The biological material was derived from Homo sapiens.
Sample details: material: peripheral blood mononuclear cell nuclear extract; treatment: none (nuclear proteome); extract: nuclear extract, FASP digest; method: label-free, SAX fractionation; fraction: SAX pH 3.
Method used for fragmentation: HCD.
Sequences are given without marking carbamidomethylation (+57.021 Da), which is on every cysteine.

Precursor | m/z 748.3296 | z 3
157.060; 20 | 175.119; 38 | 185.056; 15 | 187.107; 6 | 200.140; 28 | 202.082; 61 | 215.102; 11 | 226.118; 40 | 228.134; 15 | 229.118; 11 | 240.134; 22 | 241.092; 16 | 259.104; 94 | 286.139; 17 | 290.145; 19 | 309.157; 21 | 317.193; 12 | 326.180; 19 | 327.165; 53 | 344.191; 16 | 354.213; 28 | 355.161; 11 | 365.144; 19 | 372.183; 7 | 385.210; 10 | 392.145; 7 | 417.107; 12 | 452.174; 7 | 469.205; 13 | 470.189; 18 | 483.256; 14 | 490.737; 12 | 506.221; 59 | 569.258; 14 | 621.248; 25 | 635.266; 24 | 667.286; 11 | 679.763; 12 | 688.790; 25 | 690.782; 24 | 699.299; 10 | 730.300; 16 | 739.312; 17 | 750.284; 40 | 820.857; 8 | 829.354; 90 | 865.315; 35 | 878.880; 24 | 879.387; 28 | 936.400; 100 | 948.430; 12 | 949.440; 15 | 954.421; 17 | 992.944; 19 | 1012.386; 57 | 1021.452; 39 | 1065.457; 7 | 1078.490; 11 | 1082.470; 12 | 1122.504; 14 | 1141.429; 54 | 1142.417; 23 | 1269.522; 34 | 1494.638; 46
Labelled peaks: y1 +R 175.12; y2 +D 290.15; y4 +SE 506.22; y5 +D 621.25; y6 +E 750.28; y7 +D 865.32; y8 +F 1012.39; y9 +E 1141.43; y10 +K 1269.52; y10²⁺ 635.27; y11²⁺ +Q 699.30; y12 +P 1494.64; y13²⁺ +Y 829.35; y14²⁺ +V 878.88; y15²⁺ +D 936.40; y16²⁺ +I 992.94; y17²⁺ +G 1021.45; b2 +SN 202.08; b3 +G 259.10; y11-NH3²⁺ 690.78; y12-NH3²⁺ 739.31; b2-NH3 185.06; b3-H2O 241.09; b4-NH3 355.16; b5-H2O 469.21; b5-NH3 470.19; b6-NH3 569.26; internal DV-CO 187.11; internal DV 215.10; internal PQ 226.12; internal ID 229.12; internal GID 286.14; internal PQK 354.21; internal GIDV 385.21; internal EFD 392.15; internal PQKE 483.26; y14²⁺ isotope 879.39
ID: SNGIDVYPQKEFDEDSEDR
Confidence: 99%
PTMs: none | Monoisotopic mass: 2241.9662 Da | Error: +0.3 ppm | Backbone bonds with an ion: 16 of 18 | Source protein: Septin-9 (SEPTIN9, Q9UHD8) | Protein's organism: Homo sapiens | Precursor neutral mass: 2241.967 Da | Order not fixed by the main ion series: S1-N2, S16-E17